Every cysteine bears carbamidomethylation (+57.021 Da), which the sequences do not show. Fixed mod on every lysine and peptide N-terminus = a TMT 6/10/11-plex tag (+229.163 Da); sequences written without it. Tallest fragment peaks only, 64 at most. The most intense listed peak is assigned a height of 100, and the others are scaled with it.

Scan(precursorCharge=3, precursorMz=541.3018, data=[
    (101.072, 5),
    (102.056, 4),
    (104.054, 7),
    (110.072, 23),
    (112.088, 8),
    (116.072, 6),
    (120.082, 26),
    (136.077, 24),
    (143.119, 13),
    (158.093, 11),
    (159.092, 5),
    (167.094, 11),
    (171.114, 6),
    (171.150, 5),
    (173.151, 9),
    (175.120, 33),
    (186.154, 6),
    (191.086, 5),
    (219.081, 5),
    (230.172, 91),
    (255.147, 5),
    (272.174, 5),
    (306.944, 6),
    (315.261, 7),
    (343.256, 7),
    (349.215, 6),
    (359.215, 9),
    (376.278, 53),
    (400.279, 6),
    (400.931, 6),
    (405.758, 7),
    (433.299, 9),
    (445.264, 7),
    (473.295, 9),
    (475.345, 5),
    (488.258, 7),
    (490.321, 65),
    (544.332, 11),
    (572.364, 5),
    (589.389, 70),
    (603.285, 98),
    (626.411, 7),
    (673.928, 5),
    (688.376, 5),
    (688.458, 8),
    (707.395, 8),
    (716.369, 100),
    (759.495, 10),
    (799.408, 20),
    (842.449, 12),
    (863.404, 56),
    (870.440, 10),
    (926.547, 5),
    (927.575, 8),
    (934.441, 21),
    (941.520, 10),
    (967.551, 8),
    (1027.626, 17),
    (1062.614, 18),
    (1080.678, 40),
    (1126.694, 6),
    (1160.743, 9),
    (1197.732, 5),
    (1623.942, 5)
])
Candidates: {"EEDIM[Oxidation]AVVNK": "firm, 99%"}
Mods: oxidation on M5
Backbone bonds with an ion: 9 of 9
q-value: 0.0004
Protein: Co-chaperonin GroES (groES, Q0KDR8)
Position in protein: 87-96
Species: Cupriavidus necator
Ions assigned: b4 at 716.369; b3 at 603.285; cleaved tag at 230.172; y3 at 589.389; y2 at 490.321; b5 at 863.404; y1 at 376.278; b6 at 934.441; b5-CH4SO at 799.408; internal-AV-CO at 143.119; b6-CH4SO at 870.440; y5 at 759.495; y2-NH3 at 473.295; b1 at 359.215; y4 at 688.458; b2 at 488.258; imm. M at 104.054; internal-AV at 171.114; internal-M[Oxidation]A-CO at 191.086; internal-M[Oxidation]A at 219.081; y3-NH3 at 572.364; a4 at 688.376; imm. E at 102.056

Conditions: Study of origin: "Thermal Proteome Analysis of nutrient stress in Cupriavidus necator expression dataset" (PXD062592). Taxonomy: Cupriavidus necator H16. Experimental condition: strain: H16; material: cells. Protease for the digest: trypsin. The instrument used was Q Exactive. The software merged each recognised isotope cluster into one peak at charge 1.